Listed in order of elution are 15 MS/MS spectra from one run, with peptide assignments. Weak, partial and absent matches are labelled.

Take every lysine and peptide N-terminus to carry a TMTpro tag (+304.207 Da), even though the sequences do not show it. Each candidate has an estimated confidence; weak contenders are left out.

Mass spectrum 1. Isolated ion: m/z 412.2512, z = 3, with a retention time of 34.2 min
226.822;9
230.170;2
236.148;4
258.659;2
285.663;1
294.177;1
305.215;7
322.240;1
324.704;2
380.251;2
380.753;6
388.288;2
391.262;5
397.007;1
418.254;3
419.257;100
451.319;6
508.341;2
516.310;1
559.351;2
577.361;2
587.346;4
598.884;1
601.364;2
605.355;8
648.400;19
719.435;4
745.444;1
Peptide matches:
  NPAAS[Dehydrated]GK [90%]
Ion assignments: {"305.215": "intact tag", "324.704": "y4 2+", "391.262": "a1", "419.257": "b1", "451.319": "y1", "508.341": "y2", "516.310": "b2", "559.351": "a3", "577.361": "y3", "587.346": "b3", "648.400": "y4", "719.435": "y5"}

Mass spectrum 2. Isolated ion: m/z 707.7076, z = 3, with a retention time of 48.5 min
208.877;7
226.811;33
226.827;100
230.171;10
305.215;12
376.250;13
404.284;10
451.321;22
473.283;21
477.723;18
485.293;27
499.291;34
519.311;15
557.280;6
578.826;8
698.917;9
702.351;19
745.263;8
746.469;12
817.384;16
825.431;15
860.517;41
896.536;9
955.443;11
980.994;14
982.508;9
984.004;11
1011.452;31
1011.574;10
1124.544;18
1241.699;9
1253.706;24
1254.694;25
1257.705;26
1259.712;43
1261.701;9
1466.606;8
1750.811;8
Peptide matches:
  LSIQGGHLGHDNN[Deamidated]GGIAR [85%]
Ion assignments: {"305.215": "intact tag", "473.283": "y5", "477.723": "y9 2+", "499.291": "b7 2+", "702.351": "y7", "746.469": "b4", "817.384": "y8", "860.517": "b6", "1011.452": "y10", "1124.544": "y11"}

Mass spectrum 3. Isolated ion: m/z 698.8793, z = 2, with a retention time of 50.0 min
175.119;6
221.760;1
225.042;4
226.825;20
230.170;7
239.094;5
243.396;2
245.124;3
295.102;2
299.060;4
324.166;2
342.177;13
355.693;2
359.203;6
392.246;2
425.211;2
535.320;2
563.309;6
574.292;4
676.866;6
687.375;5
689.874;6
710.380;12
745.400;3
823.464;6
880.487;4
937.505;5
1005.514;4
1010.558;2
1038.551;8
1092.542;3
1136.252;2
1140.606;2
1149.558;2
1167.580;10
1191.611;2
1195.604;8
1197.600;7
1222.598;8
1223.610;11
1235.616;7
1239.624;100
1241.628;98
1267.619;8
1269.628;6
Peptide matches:
  SGNFLGGTPSR [99%]
Ion assignments: {"175.119": "y1", "245.124": "y2-NH3", "342.177": "y3-NH3", "359.203": "y3", "392.246": "b1", "535.320": "a3", "563.309": "b3", "574.292": "y6", "687.375": "y7", "689.874": "prec-H2O 2+", "710.380": "b4", "823.464": "b5", "880.487": "b6", "937.505": "b7", "1005.514": "y10", "1010.558": "a8", "1038.551": "b8"}

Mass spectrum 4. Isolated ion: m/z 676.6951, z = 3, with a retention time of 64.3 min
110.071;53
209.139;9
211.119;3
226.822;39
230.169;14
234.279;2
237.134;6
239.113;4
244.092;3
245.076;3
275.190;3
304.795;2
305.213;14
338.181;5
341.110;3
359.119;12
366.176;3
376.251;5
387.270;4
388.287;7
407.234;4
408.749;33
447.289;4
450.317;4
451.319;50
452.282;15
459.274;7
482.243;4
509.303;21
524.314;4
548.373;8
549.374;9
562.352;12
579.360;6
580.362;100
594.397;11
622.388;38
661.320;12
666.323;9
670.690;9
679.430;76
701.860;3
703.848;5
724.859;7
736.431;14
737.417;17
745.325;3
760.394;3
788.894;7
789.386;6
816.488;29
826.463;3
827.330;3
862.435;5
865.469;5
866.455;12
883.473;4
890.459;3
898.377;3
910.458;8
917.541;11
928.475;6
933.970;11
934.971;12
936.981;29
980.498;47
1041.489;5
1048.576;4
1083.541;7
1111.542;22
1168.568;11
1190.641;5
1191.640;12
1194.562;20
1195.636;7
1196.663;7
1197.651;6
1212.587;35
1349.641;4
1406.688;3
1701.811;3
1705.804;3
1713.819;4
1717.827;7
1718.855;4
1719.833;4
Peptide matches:
  FGINEN[Deamidated]MTHVEK [70%]
  FGIN[Deamidated]ENMTHVEK [30%]
The peaks do not settle the modification site.
Ion assignments under the best match: {"110.071": "immonium H", "209.139": "int HV-CO", "211.119": "int TH-CO", "237.134": "int HV", "239.113": "int TH", "244.092": "int NE", "245.076": "int EN[Deamidated]", "305.213": "intact tag", "338.181": "int THV", "341.110": "int NEN[Deamidated]-H2O", "359.119": "int NEN[Deamidated]", "366.176": "int HVE", "408.749": "y4 2+", "451.319": "y1", "452.282": "b1", "459.274": "y5 2+", "509.303": "b2", "562.352": "y2-H2O", "580.362": "y2", "594.397": "a3", "622.388": "b3", "666.323": "b9-H2O 2+", "670.690": "prec-H2O 3+", "679.430": "y3", "703.848": "y9 2+", "724.859": "b10 2+", "736.431": "b4", "760.394": "y10 2+", "788.894": "y11 2+", "789.386": "b11 2+", "816.488": "y4", "865.469": "b5", "917.541": "y5", "980.498": "b6", "1048.576": "y6", "1083.541": "a7", "1111.542": "b7", "1212.587": "b8", "1349.641": "b9", "1406.688": "y9"}

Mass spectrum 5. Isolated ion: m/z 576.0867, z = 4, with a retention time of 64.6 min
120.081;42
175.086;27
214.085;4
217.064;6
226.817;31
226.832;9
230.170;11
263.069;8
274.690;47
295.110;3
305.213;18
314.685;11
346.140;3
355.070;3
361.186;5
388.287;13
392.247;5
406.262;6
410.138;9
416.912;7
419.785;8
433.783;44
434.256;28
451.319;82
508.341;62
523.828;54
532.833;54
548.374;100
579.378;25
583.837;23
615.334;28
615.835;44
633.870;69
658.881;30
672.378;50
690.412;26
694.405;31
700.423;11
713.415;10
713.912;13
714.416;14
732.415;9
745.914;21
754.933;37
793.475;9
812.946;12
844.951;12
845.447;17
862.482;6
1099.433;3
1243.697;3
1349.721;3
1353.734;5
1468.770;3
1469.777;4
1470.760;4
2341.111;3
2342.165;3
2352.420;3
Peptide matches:
  EKPTW[Oxidation]LEVDAGK [75%]
Ion assignments: {"305.213": "intact tag", "406.262": "a1", "433.783": "b2 2+", "434.256": "b1", "451.319": "y1", "508.341": "y2", "523.828": "b4-H2O 2+", "532.833": "b4 2+", "579.378": "y3", "633.870": "b5 2+", "690.412": "b6 2+", "694.405": "y4", "754.933": "b7 2+", "793.475": "y5"}

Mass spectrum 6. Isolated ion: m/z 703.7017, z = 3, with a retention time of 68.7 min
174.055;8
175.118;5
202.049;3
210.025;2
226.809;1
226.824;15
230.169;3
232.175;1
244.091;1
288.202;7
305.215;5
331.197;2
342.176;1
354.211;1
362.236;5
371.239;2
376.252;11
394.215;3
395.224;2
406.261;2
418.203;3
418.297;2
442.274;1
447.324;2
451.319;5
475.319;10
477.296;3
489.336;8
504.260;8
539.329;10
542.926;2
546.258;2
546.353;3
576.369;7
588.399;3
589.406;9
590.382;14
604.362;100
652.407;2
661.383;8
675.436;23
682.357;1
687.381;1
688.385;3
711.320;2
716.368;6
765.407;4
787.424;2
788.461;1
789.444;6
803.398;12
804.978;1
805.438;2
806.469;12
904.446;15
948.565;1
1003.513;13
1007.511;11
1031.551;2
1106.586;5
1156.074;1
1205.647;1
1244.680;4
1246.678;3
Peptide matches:
  AIGDQW[Dioxidation]VVTSGLQAGDR [90%]
Ion assignments: {"175.118": "y1", "244.091": "int AGD", "305.215": "intact tag", "376.252": "b1", "418.203": "y4", "489.336": "b2", "546.258": "y5", "546.353": "b3", "661.383": "b4", "716.368": "y7", "789.444": "b5", "803.398": "y8", "904.446": "y9", "1003.513": "y10", "1007.511": "b6", "1106.586": "b7", "1205.647": "b8"}

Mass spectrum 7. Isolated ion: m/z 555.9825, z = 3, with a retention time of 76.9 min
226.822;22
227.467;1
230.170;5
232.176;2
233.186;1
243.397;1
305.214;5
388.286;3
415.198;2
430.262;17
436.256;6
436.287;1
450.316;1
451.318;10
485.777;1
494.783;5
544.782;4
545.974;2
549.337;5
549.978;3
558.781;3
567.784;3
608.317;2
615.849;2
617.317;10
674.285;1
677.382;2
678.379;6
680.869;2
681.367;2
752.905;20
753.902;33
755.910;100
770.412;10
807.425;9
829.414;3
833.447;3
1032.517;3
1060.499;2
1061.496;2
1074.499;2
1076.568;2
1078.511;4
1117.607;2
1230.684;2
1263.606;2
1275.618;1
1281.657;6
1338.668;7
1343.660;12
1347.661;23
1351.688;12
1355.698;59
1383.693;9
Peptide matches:
  MLEEISSVK plus a sodium ion in place of a proton (+21.982 Da), site not determined [40%]
Ion assignments: {"305.214": "intact tag", "436.256": "b1", "451.318": "y1", "485.777": "y6-H2O 2+", "494.783": "y6 2+", "549.337": "b2", "549.978": "prec-H2O 3+", "615.849": "y8 2+", "678.379": "b3", "829.414": "b4", "1117.607": "y7", "1230.684": "y8"}

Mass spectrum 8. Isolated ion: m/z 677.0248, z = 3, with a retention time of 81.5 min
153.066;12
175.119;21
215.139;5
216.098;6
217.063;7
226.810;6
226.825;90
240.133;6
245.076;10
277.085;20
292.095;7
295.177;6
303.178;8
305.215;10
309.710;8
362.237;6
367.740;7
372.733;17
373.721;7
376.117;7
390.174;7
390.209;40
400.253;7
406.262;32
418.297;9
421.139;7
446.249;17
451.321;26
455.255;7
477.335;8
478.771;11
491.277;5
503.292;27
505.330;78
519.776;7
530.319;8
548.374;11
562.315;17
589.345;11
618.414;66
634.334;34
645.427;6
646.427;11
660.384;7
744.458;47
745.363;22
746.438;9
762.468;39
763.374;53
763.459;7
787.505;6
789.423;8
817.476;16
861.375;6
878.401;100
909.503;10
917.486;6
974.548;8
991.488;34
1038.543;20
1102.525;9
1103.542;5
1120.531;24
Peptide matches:
  GEAIAAFM[Oxidation]QEAPFIGR isolated at M+1 [90%]
Ion assignments: {"175.119": "y1", "295.177": "y5 2+", "305.215": "intact tag", "362.237": "b1", "491.277": "b2", "562.315": "b3", "589.345": "y5", "660.384": "y6", "746.438": "b5", "789.423": "y7", "817.476": "b6", "917.486": "y8"}

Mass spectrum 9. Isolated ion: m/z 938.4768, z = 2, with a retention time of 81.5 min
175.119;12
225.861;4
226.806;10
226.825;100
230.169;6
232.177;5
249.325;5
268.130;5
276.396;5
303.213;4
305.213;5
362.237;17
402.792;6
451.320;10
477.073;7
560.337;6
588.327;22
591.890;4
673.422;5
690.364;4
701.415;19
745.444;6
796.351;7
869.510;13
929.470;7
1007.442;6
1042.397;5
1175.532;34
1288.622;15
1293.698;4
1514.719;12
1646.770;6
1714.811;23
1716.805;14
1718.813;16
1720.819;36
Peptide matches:
  GPQ[Deamidated]LPAPNMLMMDR [80%]
Ion assignments: {"175.119": "y1", "305.213": "intact tag", "362.237": "b1", "560.337": "a3", "588.327": "b3", "673.422": "a4", "701.415": "b4", "796.351": "y6", "869.510": "b6", "929.470": "prec-H2O 2+", "1007.442": "y8", "1175.532": "y10", "1288.622": "y11", "1514.719": "y13"}

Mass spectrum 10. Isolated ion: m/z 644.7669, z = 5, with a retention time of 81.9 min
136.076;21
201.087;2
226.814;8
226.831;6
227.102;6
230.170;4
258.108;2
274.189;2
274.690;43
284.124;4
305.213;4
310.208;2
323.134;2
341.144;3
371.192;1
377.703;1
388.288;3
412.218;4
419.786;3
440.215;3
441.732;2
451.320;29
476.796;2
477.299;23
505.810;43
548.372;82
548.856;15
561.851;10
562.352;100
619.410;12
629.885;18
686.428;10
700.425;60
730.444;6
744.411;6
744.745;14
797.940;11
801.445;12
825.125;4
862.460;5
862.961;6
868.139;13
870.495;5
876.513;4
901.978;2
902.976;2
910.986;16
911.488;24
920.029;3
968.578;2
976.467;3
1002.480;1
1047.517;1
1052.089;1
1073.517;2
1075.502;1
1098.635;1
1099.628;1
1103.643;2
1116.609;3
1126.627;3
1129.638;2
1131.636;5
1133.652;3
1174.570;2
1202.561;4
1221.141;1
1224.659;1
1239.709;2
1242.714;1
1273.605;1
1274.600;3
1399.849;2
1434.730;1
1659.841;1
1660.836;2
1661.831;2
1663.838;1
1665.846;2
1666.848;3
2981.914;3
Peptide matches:
  TKDGIYLPEGGVIQEIGAEAPK plus a sodium ion in place of a proton (+21.982 Da), site not determined [90%]
Ion assignments: {"136.076": "immonium Y", "201.087": "int AE", "227.102": "int PE", "258.108": "int GAE", "274.690": "y2 2+", "284.124": "int PEG", "305.213": "intact tag", "310.208": "y3 2+", "341.144": "int PEGG", "371.192": "int IGAE", "419.786": "b2 2+", "440.215": "int PEGGV", "451.320": "y1", "477.299": "b3 2+", "505.810": "b4 2+", "548.372": "y2", "562.352": "b5 2+", "619.410": "y3", "700.425": "b7 2+", "730.444": "y4-H2O", "797.940": "y13 2+", "862.460": "y14 2+", "862.961": "y14 2+ isotope", "870.495": "b11 2+", "876.513": "y6", "901.978": "y15-H2O 2+", "910.986": "y15 2+", "911.488": "y15 2+ isotope", "920.029": "b12 2+", "1399.849": "b7"}

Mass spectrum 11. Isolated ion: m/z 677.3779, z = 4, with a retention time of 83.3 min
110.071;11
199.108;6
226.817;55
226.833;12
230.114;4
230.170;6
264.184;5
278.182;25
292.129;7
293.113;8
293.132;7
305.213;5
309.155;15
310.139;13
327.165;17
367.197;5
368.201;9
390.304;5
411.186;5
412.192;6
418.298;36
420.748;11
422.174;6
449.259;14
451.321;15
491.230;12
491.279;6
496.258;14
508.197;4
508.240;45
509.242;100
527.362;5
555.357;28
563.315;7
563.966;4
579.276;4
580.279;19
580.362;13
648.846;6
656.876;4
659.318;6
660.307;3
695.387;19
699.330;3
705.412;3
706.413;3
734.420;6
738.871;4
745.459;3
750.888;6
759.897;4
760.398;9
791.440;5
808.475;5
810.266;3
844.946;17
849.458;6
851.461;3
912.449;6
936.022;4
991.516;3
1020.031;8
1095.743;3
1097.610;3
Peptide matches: none found

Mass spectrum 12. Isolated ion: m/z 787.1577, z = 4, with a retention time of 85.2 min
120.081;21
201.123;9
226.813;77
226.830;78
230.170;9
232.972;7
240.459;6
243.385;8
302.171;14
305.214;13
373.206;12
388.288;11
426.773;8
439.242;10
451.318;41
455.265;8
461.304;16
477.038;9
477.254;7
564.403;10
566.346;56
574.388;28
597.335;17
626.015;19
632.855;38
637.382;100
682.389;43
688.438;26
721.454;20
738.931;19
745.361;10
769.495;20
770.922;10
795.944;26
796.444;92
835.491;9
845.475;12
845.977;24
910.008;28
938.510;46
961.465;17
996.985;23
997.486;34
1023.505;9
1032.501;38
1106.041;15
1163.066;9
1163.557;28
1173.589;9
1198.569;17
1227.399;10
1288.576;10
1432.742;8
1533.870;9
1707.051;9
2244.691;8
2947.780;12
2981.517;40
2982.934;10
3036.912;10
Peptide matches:
  GVLFNSGEFN[Deamidated]GLDHEAAFNAIADK [85%]
Ion assignments: {"120.081": "immonium F", "305.214": "intact tag", "451.318": "y1", "461.304": "b2", "566.346": "y2", "574.388": "b3", "637.382": "y3", "721.454": "b4", "835.491": "b5", "961.465": "b15 2+", "996.985": "b16 2+", "997.486": "b16 2+ isotope", "1023.505": "b17-H2O 2+", "1032.501": "b17 2+", "1106.041": "b18 2+", "1163.066": "b19 2+", "1198.569": "b20 2+"}

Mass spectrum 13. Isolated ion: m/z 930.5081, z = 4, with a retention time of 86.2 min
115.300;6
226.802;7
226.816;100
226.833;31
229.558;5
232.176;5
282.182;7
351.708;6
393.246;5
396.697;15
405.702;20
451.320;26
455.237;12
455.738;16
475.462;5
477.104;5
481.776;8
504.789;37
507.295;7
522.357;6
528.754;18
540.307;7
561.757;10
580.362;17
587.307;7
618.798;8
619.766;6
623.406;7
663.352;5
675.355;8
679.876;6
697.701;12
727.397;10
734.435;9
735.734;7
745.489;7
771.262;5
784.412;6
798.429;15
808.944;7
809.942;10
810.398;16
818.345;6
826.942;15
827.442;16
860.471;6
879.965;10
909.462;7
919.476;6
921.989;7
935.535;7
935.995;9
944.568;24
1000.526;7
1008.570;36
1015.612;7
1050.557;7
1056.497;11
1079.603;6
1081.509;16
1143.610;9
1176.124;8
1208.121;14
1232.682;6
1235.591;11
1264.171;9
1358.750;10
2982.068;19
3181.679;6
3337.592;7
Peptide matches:
  AGTEM[Dioxidation]VMPGDKIEVSVELIAPIAM[Oxidation]EK [25%]
  AGTEMVM[Dioxidation]PGDKIEVSVELIAPIAM[Oxidation]EK [15%]
The peaks do not settle the modification site.
Ion assignments under the best match: {"282.182": "int IAP", "451.320": "y1", "504.789": "y6 2+", "540.307": "y7 2+", "580.362": "y2", "663.352": "b4", "727.397": "y3", "734.435": "y4-CH4SO", "798.429": "y4", "935.995": "b12 2+", "944.568": "y6-CH4SO", "1000.526": "b13 2+", "1008.570": "y6", "1015.612": "y7-CH4SO", "1056.497": "b7", "1079.603": "y7", "1264.171": "b18 2+"}

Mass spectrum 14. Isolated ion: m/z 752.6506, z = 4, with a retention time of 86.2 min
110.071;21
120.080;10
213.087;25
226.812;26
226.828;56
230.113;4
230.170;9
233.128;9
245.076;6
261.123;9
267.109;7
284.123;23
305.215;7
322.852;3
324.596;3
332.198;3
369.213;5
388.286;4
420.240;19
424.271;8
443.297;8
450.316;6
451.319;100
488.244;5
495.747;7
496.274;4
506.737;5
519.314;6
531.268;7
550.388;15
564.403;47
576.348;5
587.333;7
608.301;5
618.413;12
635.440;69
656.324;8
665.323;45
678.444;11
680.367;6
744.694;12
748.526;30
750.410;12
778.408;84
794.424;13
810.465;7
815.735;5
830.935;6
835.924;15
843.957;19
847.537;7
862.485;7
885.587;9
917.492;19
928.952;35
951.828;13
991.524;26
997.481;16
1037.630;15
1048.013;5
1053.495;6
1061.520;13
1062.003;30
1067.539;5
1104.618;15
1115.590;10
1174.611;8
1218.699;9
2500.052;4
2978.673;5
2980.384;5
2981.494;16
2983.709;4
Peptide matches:
  DMGGLPDALFVIDADHEHIAIK with a sodium ion in place of a proton (+21.982 Da) (unlocalised) [90%]
Ion assignments: {"110.071": "immonium H", "120.080": "immonium F", "213.087": "int PD", "267.109": "int HE", "284.123": "int PDA", "305.215": "intact tag", "332.198": "int ALF", "420.240": "b1", "443.297": "y5 2+", "451.319": "y1", "564.403": "y2", "576.348": "y7 2+", "608.301": "b3", "618.413": "y3-NH3", "635.440": "y3", "665.323": "b4", "748.526": "y4", "750.410": "a5", "778.408": "b5", "794.424": "y11 2+", "843.957": "y12 2+", "885.587": "y5", "917.492": "y13 2+", "997.481": "b16 2+", "1061.520": "b8", "1062.003": "b17 2+", "1115.590": "y17 2+", "1174.611": "b9"}

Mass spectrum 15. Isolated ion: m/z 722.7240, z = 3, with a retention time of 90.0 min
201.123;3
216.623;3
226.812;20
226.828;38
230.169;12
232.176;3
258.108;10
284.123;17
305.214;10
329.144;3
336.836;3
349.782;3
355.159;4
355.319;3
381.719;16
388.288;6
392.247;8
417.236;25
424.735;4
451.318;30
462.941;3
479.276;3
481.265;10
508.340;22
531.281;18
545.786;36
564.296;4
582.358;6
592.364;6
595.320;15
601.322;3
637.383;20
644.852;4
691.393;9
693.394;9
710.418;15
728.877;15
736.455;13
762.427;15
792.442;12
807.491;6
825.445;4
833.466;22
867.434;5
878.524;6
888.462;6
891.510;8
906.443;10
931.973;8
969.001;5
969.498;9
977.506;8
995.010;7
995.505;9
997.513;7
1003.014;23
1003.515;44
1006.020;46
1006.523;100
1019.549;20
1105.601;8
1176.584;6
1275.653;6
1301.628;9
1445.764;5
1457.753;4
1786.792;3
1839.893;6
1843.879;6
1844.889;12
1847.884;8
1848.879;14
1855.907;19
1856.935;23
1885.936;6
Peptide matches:
  SSLEAVVDTLDQMK with a sodium ion in place of a proton (+21.982 Da) (unlocalised) [40%]
Ion assignments: {"305.214": "intact tag", "392.247": "b1", "451.318": "y1", "479.276": "b2", "531.281": "y6 2+", "582.358": "y2", "592.364": "b3", "693.394": "y3-NH3", "710.418": "y3", "792.442": "b5", "891.510": "b6", "1105.601": "b8", "1176.584": "y7", "1275.653": "y8", "1445.764": "y10"}

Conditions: Cleavage enzyme: trypsin. Note that the instrument was Orbitrap Fusion Lumos.